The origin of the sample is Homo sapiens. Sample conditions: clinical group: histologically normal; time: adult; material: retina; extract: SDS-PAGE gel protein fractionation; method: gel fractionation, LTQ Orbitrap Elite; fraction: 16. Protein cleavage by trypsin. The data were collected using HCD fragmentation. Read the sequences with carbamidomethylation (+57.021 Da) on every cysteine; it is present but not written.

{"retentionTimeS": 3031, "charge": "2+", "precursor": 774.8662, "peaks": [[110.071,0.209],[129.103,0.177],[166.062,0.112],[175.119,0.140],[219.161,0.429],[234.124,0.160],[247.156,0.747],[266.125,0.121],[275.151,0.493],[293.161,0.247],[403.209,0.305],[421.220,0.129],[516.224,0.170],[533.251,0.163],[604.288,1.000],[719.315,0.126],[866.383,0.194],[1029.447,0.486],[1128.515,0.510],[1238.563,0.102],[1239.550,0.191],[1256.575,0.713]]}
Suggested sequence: (ac)-LHQVYFDAPTCR [99%]
Formula: C69H101N19O20S; Precursor error: -0.8 ppm; From protein: Synaptophysin (SYP, P08247); Position in protein: 77-88; Protein's organism: Homo sapiens; Measured neutral mass: 1547.718 Da; Residues the ladder does not order: L1-H2, P9-C11
Identified fragments:
- imm H, 110.071
- y1, 175.119
- int(HQ), 266.125
- b2-H2O, 275.151
- b2, 293.161
- b3-H2O, 403.209
- b3, 421.220
- y4-NH3, 516.224
- y4, 533.251
- y5, 604.288
- y6, 719.315
- y7, 866.383
- y8, 1029.447
- y9, 1128.515
- y10-H2O, 1238.563
- y10-NH3, 1239.550
- y10, 1256.575